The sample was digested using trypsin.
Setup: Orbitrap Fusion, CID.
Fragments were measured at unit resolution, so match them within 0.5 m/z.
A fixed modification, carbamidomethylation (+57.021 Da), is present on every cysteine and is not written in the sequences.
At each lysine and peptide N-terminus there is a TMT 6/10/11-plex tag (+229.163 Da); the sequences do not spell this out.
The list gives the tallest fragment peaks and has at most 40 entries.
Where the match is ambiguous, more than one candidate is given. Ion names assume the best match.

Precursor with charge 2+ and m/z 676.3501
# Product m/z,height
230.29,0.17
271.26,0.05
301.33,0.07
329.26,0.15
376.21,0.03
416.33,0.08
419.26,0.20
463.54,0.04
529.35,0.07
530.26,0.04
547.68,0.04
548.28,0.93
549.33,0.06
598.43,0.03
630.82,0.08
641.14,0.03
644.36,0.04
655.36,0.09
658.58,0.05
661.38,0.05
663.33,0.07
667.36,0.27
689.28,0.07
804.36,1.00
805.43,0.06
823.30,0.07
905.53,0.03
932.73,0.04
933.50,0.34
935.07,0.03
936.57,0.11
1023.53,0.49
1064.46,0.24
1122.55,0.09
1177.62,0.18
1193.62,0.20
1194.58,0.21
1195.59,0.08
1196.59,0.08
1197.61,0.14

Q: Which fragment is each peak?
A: {"419.26": "y3 +MLR", "548.28": "y4 +E", "663.33": "y5 +D", "823.30": "y6 +C", "936.57": "y7 +L", "1023.53": "y8 +S", "329.26": "b1 +V", "416.33": "b2 +S", "529.35": "b3 +L", "689.28": "b4 +C", "804.36": "b5 +D", "933.50": "b6 +E", "1064.46": "b7 +M", "1177.62": "b8 +L", "271.26": "y2-NH3", "301.33": "a1", "661.38": "a4", "905.53": "a6", "667.36": "precursor-H2O++", "549.33": "y4 13C"}

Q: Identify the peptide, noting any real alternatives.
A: VSLCDEMLR
Confidence: 99%

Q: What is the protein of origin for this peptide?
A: Uncharacterized protein (PAPYR_3649, A0ABQ8UP75), residues 134 to 142.

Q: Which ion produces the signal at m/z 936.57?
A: Identity of m/z 936.57: y7 - the last 7 residues (LCDEMLR), charge 1+.

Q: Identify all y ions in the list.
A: y3, y4, y5, y6, y7 and y8.